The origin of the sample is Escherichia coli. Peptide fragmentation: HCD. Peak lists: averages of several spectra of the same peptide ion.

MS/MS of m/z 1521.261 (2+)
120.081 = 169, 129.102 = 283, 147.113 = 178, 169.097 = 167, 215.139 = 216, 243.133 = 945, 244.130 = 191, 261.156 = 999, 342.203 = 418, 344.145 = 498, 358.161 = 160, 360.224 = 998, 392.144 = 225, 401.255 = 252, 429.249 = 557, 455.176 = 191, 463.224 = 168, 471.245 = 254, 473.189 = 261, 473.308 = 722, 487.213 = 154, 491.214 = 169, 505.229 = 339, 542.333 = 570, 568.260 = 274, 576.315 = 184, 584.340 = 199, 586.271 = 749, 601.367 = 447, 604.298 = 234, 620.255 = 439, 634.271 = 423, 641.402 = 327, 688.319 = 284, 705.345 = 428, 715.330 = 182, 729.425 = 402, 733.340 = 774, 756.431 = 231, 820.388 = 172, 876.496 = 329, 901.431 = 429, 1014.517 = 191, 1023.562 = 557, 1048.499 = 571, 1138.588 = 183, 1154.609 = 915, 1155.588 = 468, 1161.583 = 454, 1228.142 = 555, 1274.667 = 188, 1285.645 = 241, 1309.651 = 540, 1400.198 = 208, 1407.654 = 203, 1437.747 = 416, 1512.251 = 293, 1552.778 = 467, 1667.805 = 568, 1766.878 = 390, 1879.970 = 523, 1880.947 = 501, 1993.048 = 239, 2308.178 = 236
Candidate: IEVEDFPAFILVDDKGN[+0.9840]DFFQQIVNK
Estimated confidence: secure
Other possibilities: -
Formula: C141H209N31O44; Monoisotopic mass: 3040.5070 Da; Intensity explained: 63%; Bond coverage: 18 of 25; Protein: Fumarate hydratase class I, anaerobic (fumB, P14407); Protein positions: 516-541; Taxon: Escherichia coli
Annotation:
  147.113 y1 +K
  261.156 y2 +N
  360.224 y3 +V
  473.308 y4 +I
  601.367 y5 +Q
  729.425 y6 +Q
  876.496 y7 +F
  1023.562 y8 +F
  1138.588 y9 +D
  1880.947 y16
  1400.198 y24++
  243.133 b2 +IE
  342.203 b3 +V
  471.245 b4 +E
  586.271 b5 +D
  733.340 b6 +F
  901.431 b8 +PA
  1048.499 b9 +F
  1161.583 b10 +I
  1274.667 b11 +L
  129.102 y1-H2O
  244.130 y2-NH3
  584.340 y5-NH3
  568.260 b5-H2O
  715.330 b6-H2O
  215.139 a2
  705.345 a6
  1512.251 prec-H2O++
  169.097 int(PA)
  344.145 int(VED)
  358.161 int(EVE)
  392.144 int(EDF)
  429.249 int(PAFI)
  473.189 int(EVED)
  491.214 int(VEDF)
  542.333 int(PAFIL)
  641.402 int(PAFILV)
  120.081 imm. F